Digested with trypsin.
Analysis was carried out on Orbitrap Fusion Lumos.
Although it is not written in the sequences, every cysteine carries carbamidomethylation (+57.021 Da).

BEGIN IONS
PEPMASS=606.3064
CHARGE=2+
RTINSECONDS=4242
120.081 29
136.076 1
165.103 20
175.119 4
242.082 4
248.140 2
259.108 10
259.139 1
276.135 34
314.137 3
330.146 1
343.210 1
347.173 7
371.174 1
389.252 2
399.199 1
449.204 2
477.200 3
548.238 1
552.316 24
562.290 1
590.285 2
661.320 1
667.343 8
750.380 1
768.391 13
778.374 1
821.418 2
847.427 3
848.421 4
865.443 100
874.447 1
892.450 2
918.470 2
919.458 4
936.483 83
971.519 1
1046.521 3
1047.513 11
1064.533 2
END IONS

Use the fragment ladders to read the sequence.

The precursor, m/z 606.3064 with charge state 2+, has neutral mass 1210.598 Da.

The y ions, taken from the C-terminus, build up from water plus a proton (19.018):
y1 175.119: +156.101 = R
y3 389.252: +214.133 = a gap that fits L/I + T (order open)
y4 552.316: +163.064 = Y
y5 667.343: +115.027 = D
y6 768.391: +101.048 = T
y7 865.443: +97.052 = P
y8 936.483: +71.040 = A
y9 1064.533: +128.050 = Q
Whole peptide (MH+) minus the last y ion: 147.07 = F

b series, read from the N-terminus, starting from a proton (1.007):
b2 276.135: +275.128 = a gap that fits F + Q, or K + M(+15.99) (order open)
b3 347.173: +71.038 = A

From these steps alone: FQAPTDY(214.133 Da)R.

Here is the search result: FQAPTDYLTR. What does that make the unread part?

LT weighs 214.132, for the gap of 214.133.
Peptide mass: 1210.598 Da (calculated).

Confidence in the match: 99%
What each peak is:
  120.081 immonium F
  136.076 immonium Y
  175.119 y1
  248.140 a2
  259.108 b2-NH3
  259.139 y2-NH3
  276.135 b2
  314.137 int. PTD
  330.146 b3-NH3
  347.173 b3
  389.252 y3
  477.200 int. PTDY
  552.316 y4
  590.285 int. PTDYL
  667.343 y5
  750.380 y6-H2O
  768.391 y6
  847.427 y7-H2O
  848.421 y7-NH3
  865.443 y7
  918.470 y8-H2O
  919.458 y8-NH3
  936.483 y8
  1046.521 y9-H2O
  1047.513 y9-NH3
  1064.533 y9